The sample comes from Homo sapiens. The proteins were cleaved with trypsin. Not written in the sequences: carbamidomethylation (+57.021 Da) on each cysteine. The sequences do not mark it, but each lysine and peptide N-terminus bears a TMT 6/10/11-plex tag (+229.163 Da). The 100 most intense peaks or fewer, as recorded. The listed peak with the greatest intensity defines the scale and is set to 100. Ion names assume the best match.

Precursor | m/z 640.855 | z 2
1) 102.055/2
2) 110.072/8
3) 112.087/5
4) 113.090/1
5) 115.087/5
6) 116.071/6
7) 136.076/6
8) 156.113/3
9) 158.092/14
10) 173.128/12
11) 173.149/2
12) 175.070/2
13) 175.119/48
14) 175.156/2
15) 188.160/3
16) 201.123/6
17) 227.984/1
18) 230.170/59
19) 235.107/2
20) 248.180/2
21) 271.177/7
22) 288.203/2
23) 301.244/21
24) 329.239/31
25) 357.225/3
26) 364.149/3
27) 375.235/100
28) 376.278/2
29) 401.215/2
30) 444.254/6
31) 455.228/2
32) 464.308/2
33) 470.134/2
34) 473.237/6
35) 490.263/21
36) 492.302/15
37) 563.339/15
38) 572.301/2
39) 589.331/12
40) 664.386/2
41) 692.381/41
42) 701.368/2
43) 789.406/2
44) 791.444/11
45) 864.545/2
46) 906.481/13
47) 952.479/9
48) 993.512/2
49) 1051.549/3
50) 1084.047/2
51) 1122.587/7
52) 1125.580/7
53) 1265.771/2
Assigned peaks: 102.06 -> immonium E; 112.09 -> immonium R-NH3; 113.09 -> immonium R-NH3 iso1; 136.08 -> immonium Y; 158.09 -> y1-NH3; 173.13 -> int(SL-CO); 175.12 -> y1; 201.12 -> int(SL); 230.17 -> whole tag; 235.11 -> int(YA); 271.18 -> y2-NH3; 288.20 -> y2; 301.24 -> a1; 329.24 -> b1; 357.23 -> y3-H2O; 364.15 -> int(YAE); 375.24 -> y3; 464.31 -> a2; 473.24 -> y4-NH3; 490.26 -> y4; 492.30 -> b2; 563.34 -> b3; 572.30 -> y5-NH3; 589.33 -> y5; 664.39 -> a4; 692.38 -> b4; 789.41 -> y7; 791.44 -> b5; 906.48 -> b6; 952.48 -> y8; 993.51 -> b7
Top candidate: VYAEVN(deam)SLR
Conf.: 99%
Other candidates: none close
Chemical formula: C54[13C]4H94N13[15N]O18
Intensity explained: 87%
Bonds covered: 8 of 8
Protein match: Casein kinase II subunit alpha' (CSNK2A2, P19784)
Position in protein: 12-20
Residues the ladder does not order: none